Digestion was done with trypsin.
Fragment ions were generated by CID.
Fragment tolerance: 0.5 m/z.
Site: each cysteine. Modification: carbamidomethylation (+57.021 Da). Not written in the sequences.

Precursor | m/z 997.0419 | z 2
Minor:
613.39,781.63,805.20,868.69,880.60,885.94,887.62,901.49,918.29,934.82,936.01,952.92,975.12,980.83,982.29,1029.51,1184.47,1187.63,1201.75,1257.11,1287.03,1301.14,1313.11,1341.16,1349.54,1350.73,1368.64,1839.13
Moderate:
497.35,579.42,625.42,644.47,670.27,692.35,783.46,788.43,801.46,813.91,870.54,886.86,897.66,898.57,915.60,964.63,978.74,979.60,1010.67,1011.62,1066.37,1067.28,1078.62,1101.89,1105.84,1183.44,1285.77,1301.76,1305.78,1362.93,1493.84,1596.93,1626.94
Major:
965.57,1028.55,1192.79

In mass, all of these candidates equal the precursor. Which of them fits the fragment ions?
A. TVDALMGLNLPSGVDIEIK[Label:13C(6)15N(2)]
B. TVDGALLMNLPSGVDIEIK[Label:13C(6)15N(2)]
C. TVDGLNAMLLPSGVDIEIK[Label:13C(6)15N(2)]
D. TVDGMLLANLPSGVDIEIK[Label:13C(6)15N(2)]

Answer A: TVDALMGLNLPSGVDIEIK[Label:13C(6)15N(2)]. Looking at matched b and y ions, we get 15 for A, 13 for B, 10 for C and 12 for D.

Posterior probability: 0.99
Fragment ions: 965.57 [y9] | 1192.79 [y11] | 1028.55 [b10] | 1362.93 [y13] | 1078.62 [y10] | 1493.84 [y14] | 625.42 [y5] | 783.46 [b8-H2O] | 1010.67 [b10-H2O] | 898.57 [b9-NH3] | 1596.93 [b16] | 1305.78 [y12] | 801.46 [b8] | 915.60 [b9] | 670.27 [b7-H2O] | 1368.64 [b14] | 1350.73 [b14-H2O] | 1839.13 [b18] | 1029.51 [b10 M+1] | 613.39 [b6-H2O] | 781.63 [y7]